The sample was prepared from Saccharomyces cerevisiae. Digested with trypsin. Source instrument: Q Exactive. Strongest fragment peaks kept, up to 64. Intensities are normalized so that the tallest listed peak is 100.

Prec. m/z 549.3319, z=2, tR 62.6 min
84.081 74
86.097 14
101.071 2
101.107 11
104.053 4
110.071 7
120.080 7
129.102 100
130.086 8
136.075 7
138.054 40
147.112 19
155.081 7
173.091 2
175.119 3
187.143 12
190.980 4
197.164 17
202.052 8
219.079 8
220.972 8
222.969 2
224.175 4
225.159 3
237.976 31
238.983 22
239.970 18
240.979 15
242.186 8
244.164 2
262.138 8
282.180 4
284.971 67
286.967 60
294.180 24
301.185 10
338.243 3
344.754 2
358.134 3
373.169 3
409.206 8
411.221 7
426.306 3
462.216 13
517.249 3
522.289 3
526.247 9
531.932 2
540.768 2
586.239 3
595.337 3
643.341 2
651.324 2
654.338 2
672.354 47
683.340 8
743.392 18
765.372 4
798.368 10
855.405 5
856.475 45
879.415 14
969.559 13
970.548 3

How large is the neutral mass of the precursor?
A neutral mass of 1096.649 Da follows from (m/z − 1.00728) × 2.

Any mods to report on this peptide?
The answer is no.

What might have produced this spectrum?
KILAPLAEDK [almost certain, 99%]

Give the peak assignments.
ion	m/z
y(1)	147.112
y(2)	262.138
y(4)	462.216
y(6)	672.354
y(7)	743.392
y(8)	856.475
y(9)	969.559
b(2)	242.186
b(4)	426.306
y(1)-H2O	129.102
y(1)-NH3	130.086
y(3)-H2O	373.169
y(6)-H2O	654.338
b(2)-H2O	224.175
b(2)-NH3	225.159
b(3)-NH3	338.243
a(1)	101.107
int. LAP	282.180
int. PLAE	411.221
int. PLAED	526.247
K-NH3 immonium	84.081
L/I immonium	86.097

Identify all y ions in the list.
y1, y2, y4, y6, y7, y8 and y9.

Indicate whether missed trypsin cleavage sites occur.
1 left uncut: after K1.

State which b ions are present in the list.
b2 and b4.